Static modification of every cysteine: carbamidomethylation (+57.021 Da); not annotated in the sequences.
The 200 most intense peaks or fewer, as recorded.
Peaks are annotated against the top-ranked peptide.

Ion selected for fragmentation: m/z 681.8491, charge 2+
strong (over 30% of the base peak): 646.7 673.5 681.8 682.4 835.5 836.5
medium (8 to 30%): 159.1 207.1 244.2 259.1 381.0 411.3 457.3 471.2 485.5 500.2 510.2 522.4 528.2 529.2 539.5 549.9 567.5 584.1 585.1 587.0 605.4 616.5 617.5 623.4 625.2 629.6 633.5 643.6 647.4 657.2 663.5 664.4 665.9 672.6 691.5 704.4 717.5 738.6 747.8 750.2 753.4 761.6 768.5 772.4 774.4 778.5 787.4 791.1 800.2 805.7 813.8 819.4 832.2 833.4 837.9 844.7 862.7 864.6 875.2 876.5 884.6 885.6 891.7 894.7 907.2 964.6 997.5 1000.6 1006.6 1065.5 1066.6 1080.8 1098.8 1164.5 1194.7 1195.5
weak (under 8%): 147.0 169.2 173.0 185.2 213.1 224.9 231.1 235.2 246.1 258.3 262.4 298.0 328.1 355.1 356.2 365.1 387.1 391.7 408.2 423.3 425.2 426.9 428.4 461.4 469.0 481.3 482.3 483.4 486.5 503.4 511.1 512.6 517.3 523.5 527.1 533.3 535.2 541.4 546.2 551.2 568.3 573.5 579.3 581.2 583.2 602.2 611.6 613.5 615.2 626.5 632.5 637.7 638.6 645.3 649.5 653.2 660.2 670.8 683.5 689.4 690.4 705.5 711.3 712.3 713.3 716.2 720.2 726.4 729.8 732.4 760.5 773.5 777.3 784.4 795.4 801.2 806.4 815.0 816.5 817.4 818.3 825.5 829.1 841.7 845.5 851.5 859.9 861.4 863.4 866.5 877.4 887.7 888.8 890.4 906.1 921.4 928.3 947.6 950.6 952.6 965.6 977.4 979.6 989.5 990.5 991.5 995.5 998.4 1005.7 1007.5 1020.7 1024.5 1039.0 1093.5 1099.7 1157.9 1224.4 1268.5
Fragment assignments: 411.3 [y4]; 500.2 [a5]; 528.2 [b5]; 616.5 [b12++]; 646.7 [y12++]; 835.5 [y8]; 964.6 [y9]; 965.6 [y9 M+1]; 1065.5 [y10]; 1066.6 [y10 M+1]
Candidate: APETEPIDVAAHL
Match confidence: 0.99
PTMs: none
Molecular formula: C60H95N15O21
Error: +0.7 ppm
Share of listed intensity explained: 11%
Bond coverage: 6 of 12
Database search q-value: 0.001
Stretches of unproven order: P2-E3, P6-V9, A10-H12

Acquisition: Sample from Homo sapiens. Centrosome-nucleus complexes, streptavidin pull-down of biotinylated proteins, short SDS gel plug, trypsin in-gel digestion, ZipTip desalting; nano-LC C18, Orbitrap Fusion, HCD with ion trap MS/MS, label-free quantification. Recorded for this sample: strain: HEK293 Flp-In T-REx; material: centrosome-nucleus complexes; extract: streptavidin pull-down (BioID). The peptides come from proteins digested with trypsin. Spectra were acquired by CID fragmentation; the instrument was Orbitrap Fusion. Fragment tolerance: 0.5 m/z.